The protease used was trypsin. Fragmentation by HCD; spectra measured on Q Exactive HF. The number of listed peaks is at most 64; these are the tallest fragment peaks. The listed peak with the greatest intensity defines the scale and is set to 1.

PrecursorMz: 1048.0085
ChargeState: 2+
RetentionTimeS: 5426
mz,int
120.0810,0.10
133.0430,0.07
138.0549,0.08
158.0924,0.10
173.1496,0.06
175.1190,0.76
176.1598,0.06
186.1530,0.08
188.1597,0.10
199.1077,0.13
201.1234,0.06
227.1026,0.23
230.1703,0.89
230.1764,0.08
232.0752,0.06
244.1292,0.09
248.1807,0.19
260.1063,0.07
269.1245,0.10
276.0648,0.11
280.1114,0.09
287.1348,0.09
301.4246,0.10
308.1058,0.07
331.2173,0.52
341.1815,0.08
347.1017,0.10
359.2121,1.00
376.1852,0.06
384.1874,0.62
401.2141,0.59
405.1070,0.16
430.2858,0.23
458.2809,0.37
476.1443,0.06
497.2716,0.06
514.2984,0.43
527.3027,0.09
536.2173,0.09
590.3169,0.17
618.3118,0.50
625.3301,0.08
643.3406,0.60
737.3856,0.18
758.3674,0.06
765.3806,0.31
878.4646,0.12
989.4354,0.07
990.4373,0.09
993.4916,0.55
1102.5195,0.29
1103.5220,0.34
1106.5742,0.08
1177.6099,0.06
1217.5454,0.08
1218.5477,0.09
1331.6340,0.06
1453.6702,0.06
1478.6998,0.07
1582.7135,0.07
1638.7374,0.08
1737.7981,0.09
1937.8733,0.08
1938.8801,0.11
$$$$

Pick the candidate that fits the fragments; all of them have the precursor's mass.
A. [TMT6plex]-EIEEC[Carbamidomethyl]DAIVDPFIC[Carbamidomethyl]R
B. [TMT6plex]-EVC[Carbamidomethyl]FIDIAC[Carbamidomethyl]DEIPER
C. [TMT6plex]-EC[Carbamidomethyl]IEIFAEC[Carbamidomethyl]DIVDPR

[TMT6plex]-EVC[Carbamidomethyl]FIDIAC[Carbamidomethyl]DEIPER, option B. Series b and y, matched ions: 2 for A, 16 for B and 2 for C.

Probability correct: 0.99
Fragment annotation: 359.2121 [b1]; 230.1703 [intact tag]; 175.1190 [y1]; 384.1874 [y3-17]; 643.3406 [y5]; 401.2141 [y3]; 993.4916 [b6]; 331.2173 [a1]; 618.3118 [b3]; 514.2984 [y4]; 458.2809 [b2]; 1103.5220 [y9 M+1]; 765.3806 [b4]; 1102.5195 [y9]; 430.2858 [a2]; 227.1026 [internal PE]; 737.3856 [a4]; 590.3169 [a3]; 405.1070 [internal C[Carbamidomethyl]DE]; 199.1077 [internal PE-28]; 878.4646 [b5]; 276.0648 [internal C[Carbamidomethyl]D]; 120.0810 [imm. F]; 158.0924 [y1-17]; 347.1017 [internal AC[Carbamidomethyl]D]; 536.2173 [internal C[Carbamidomethyl]FID]; 1218.5477 [y10 M+1]; 990.4373 [y8 M+1]; 280.1114 [internal C[Carbamidomethyl]F-28]; 287.1348 [y2-17]; 1217.5454 [y10]; 1106.5742 [b7]; 625.3301 [y5-18]; 133.0430 [imm. C(cam)]; 260.1063 [internal VC[Carbamidomethyl]]; 989.4354 [y8]; 308.1058 [internal C[Carbamidomethyl]F]; 1177.6099 [b8]; 476.1443 [internal AC[Carbamidomethyl]DE]; 758.3674 [y6]; 376.1852 [internal FID]; 497.2716 [y4-17]; 232.0752 [internal AC[Carbamidomethyl]]